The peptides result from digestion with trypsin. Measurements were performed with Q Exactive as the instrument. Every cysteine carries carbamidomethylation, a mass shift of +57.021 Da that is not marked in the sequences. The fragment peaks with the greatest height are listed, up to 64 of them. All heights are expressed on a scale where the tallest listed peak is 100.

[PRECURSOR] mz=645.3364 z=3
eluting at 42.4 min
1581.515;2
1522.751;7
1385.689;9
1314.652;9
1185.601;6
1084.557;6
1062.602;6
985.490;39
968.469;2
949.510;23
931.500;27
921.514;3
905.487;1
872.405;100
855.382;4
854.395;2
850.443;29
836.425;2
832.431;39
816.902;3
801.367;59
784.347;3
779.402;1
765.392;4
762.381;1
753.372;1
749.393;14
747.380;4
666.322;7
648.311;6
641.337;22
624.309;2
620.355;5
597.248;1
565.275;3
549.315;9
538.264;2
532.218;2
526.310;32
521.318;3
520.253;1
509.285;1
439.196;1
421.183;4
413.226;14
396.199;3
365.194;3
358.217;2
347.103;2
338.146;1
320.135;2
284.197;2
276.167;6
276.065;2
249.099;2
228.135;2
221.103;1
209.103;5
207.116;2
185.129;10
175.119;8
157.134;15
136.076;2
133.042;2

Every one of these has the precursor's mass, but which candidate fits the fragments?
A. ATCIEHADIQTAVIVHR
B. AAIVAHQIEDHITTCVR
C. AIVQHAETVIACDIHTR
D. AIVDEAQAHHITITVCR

Option C: AIVQHAETVIACDIHTR. A count of matched b and y ions gives 2 for A, 3 for B, 22 for C and 5 for D.

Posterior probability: 0.99
Peak labels: imm(C(cam)) (133.042) | a2 (157.134) | y1 (175.119) | b2 (185.129) | y3++ (207.116) | int(HA) (209.103) | int(VQ) (228.135) | int(CD) (276.065) | y2 (276.167) | b3 (284.197) | int(HAE-H2O) (320.135) | int(HAE) (338.146) | int(ACD) (347.103) | int(VQH) (365.194) | y3-NH3 (396.199) | y3 (413.226) | int(HAET) (439.196) | y4-NH3 (509.285) | a5 (521.318) | y4 (526.310) | b5 (549.315) | b6 (620.355) | y5-NH3 (624.309) | y5 (641.337) | b7 (749.393) | y6-NH3 (784.347) | y6 (801.367) | y14-H2O++ (816.902) | b8-H2O (832.431) | b8 (850.443) | y7-H2O (854.395) | y7-NH3 (855.382) | y7 (872.405) | a9 (921.514) | b9-H2O (931.500) | b9 (949.510) | y8-NH3 (968.469) | y8 (985.490) | b10 (1062.602) | y9 (1084.557) | y10 (1185.601) | y11 (1314.652) | y12 (1385.689) | y13 (1522.751)